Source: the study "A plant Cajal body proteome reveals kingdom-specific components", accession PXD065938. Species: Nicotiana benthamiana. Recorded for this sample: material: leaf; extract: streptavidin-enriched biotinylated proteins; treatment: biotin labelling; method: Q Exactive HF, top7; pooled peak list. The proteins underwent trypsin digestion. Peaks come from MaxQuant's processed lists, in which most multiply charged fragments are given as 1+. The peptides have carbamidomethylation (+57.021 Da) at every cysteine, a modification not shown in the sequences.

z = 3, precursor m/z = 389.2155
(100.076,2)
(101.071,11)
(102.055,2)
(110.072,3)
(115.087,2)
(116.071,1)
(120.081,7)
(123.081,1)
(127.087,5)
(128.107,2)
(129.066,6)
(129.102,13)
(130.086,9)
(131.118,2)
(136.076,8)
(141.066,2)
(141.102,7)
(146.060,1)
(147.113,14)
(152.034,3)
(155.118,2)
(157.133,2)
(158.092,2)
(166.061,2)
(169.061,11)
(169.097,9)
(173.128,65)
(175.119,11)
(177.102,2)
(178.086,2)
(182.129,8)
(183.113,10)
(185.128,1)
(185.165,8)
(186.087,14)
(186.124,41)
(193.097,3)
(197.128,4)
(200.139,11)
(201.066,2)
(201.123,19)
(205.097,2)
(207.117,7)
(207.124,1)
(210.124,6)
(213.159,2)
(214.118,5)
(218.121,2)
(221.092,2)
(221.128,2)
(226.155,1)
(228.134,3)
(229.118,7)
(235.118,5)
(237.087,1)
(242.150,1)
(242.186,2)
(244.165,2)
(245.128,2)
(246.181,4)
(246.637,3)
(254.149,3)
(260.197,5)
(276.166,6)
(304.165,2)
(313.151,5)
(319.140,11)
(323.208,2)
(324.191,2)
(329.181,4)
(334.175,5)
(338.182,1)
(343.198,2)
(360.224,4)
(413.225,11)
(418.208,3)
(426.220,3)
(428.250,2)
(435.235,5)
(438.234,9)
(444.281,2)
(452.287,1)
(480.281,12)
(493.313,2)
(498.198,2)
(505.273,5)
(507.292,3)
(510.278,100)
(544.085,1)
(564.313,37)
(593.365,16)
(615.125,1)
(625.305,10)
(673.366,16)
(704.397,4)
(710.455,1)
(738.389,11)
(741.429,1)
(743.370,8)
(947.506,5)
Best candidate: SLQVIDPHTR
Conf.: confident
PTMs: none
Elemental formula: C50H84N16O16
Error: -0.4 ppm
Explained intensity: 39%
Cleavages seen: 8 of 9
Precursor neutral mass: 1164.625 Da
Residues whose order the peaks leave open: S1-L2
Fragment annotation:
* 175.119 = y1
* 276.166 = y2
* 413.225 = y3
* 207.117 = y3++
* 510.278 = y4
* 625.305 = y5
* 738.389 = y6
* 201.123 = b2
* 329.181 = b3
* 428.250 = b4
* 158.092 = y1-NH3
* 246.637 = y4-H2O++
* 947.506 = y8-H2O
* 183.113 = b2-H2O
* 173.128 = a2
* 101.071 = imm. Q
* 110.072 = imm. H